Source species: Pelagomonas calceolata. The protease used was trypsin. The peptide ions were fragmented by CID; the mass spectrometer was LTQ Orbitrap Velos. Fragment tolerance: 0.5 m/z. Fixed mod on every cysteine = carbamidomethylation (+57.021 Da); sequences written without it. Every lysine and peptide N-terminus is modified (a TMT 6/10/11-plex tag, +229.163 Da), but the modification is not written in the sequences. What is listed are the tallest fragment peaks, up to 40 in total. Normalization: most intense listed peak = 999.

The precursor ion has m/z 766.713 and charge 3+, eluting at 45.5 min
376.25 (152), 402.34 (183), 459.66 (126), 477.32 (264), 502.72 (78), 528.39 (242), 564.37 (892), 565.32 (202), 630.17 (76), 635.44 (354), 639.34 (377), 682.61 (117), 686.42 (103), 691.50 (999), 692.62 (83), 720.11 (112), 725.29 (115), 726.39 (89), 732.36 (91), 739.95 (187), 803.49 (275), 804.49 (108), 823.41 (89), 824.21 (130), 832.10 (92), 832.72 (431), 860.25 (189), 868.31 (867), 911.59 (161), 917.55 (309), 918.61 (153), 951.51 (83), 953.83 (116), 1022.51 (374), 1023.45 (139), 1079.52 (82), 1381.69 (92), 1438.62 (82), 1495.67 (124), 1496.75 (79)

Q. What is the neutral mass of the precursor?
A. Subtract 1.00728 from the m/z and multiply the result by 3: 2297.117 Da.

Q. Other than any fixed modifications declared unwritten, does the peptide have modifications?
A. No reportable modification.

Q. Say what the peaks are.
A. y1+ 376.25; y2+ 477.32; y3+ 564.37; y4+ 635.44; y6+ 803.49; y6++ 402.34; y8+ 917.55; b3+ 639.34; b6+ 951.51; b7+ 1022.51; b8+ 1079.52; b11+ 1381.69; b11++ 691.50; b12+ 1438.62; b12++ 720.11; b13+ 1495.67; b15++ 832.72; b16++ 868.31; b17++ 911.59; b7-H2O++ 502.72; b11-H2O++ 682.61; b15-H2O++ 823.41; y14++ or a4+ 725.29; y3+ isotope 565.32; y6+ isotope 804.49; y8+ isotope 918.61; b7+ isotope 1023.45; b13+ isotope 1496.75

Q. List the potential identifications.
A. DYMNPTAGGNMGGPAASTK, high, 99%